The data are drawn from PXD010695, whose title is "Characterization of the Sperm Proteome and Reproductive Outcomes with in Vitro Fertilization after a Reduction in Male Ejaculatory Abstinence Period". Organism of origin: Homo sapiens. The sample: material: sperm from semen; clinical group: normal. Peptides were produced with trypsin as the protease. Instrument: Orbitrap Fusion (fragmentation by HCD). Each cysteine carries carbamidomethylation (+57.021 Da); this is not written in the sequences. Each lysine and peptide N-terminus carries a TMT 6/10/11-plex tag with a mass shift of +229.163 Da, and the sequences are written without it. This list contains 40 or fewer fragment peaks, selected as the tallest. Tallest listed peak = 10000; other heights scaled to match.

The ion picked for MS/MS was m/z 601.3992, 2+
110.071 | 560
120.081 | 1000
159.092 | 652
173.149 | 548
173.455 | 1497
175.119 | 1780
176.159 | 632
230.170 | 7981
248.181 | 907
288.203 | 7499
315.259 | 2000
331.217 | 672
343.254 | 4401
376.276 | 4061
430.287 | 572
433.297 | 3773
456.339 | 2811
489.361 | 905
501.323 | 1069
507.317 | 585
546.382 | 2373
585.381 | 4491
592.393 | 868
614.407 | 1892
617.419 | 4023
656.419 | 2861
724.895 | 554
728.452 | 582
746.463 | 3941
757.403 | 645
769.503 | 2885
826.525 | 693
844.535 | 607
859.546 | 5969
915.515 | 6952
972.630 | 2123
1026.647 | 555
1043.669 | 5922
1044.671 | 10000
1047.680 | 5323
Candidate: LLEALGK - probable or IIEALGK - outside chance
The I/L forms fit the peaks equally well.
Modifications: only the fixed ones; Calculated monoisotopic mass: 1200.7848 Da; Error: -0.8 ppm; Matched intensity: 50%; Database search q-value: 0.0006; Measured neutral mass: 1200.784 Da; Order not fixed by the main ion series: none
What each peak is, assuming the first:
110.071 | 560 unknown
120.081 | 1000 unknown
159.092 | 652 unknown
173.149 | 548 unknown
173.455 | 1497 unknown
175.119 | 1780 unknown
176.159 | 632 unknown
230.170 | 7981 intact tag
248.181 | 907 unknown
288.203 | 7499 unknown
315.259 | 2000 a1
331.217 | 672 unknown
343.254 | 4401 b1
376.276 | 4061 y1
430.287 | 572 unknown
433.297 | 3773 y2
456.339 | 2811 b2
489.361 | 905 unknown
501.323 | 1069 unknown
507.317 | 585 unknown
546.382 | 2373 y3
585.381 | 4491 b3
592.393 | 868 p-H2O++
614.407 | 1892 unknown
617.419 | 4023 y4
656.419 | 2861 b4
724.895 | 554 unknown
728.452 | 582 y5-H2O
746.463 | 3941 y5
757.403 | 645 unknown
769.503 | 2885 b5
826.525 | 693 b6
844.535 | 607 unknown
859.546 | 5969 y6
915.515 | 6952 unknown
972.630 | 2123 unknown
1026.647 | 555 unknown
1043.669 | 5922 unknown
1044.671 | 10000 unknown
1047.680 | 5323 unknown